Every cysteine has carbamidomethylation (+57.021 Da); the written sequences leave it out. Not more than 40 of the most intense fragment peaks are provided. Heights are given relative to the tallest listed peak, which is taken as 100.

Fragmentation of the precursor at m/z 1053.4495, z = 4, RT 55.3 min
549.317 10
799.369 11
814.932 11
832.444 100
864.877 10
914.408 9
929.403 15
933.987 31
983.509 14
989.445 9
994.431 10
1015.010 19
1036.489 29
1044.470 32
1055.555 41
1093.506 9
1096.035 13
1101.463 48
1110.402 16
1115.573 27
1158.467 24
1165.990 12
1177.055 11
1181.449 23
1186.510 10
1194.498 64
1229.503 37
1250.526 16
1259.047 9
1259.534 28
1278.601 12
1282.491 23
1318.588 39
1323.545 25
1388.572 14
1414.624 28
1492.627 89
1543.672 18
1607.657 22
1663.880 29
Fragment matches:
1194.50: y21²⁺
1101.46: y19²⁺
1318.59: b13-NH3
1229.50: y10
1036.49: b9
1414.62: y12
1259.53: y34³⁺
1323.55: y23²⁺
1158.47: y9
1543.67: y13
929.40: y16²⁺
1278.60: b12
1165.99: y20²⁺
799.37: y6
864.88: y15²⁺
914.41: y7
Peptide call: YASITDKQEGGQGTEEEGETNEENAEGKADEDEYSCLK - high, 90%
Calculated monoisotopic mass: 4209.7564 Da | Precursor error: +3.0 ppm | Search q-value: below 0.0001 | Protein match: Translocation protein SEC62 (BN1205_014210, A0A0F7UQZ1) | Organism: Toxoplasma gondii | Order not fixed by the main ion series: Y1-I4, T5-E9, G10-Q12, G13-E15, T20-E22, N24-A25, G27-K28, D30-E31, E33-K38

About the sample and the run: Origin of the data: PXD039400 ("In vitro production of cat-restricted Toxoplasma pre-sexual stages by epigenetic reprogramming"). Species in the dataset: Homo sapiens and Toxoplasma gondii RH. The sample: strain: RH AP2XII-1 mAID / AP2XI-2 mAID; material: infected human foreskin fibroblast cells; genotype: AP2XII-1 and AP2XI-2 conditional double knockdown (auxin-inducible degron); treatment: indole-3-acetic acid (AP2 depletion); time: 48 h; medium: DMEM with 10% fetal bovine serum. Proteins were subjected to digestion with trypsin. The instrument in this experiment was Q Exactive HF.